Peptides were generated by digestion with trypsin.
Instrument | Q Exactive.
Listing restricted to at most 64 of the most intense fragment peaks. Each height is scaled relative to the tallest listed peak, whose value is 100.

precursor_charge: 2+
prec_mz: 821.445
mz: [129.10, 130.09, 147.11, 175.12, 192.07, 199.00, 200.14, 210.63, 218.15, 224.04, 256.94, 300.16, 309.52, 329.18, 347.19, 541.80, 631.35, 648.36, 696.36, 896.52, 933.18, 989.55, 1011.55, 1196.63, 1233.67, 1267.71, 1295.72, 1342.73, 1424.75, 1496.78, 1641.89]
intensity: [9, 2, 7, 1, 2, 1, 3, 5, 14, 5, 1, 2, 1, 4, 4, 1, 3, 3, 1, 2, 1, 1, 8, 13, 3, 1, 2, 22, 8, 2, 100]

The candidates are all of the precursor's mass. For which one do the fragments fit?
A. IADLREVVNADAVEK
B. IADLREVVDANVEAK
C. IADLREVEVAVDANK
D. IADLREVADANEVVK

Option B. b and y ions matched in the spectrum: 5 for A, 13 for B, 3 for C and 3 for D.

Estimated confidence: 0.99
Peaks accounted for:
129.10	y1-H2O
130.09	y1-NH3
147.11	y1
200.14	y2-H2O
218.15	y2
300.16	b3
329.18	y3-H2O
347.19	y3
541.80	b10 2+
631.35	y6
648.36	b12 2+
896.52	b8
1011.55	b9
1196.63	b11
1267.71	a12
1295.72	b12
1342.73	y12
1424.75	b13
1641.89	parent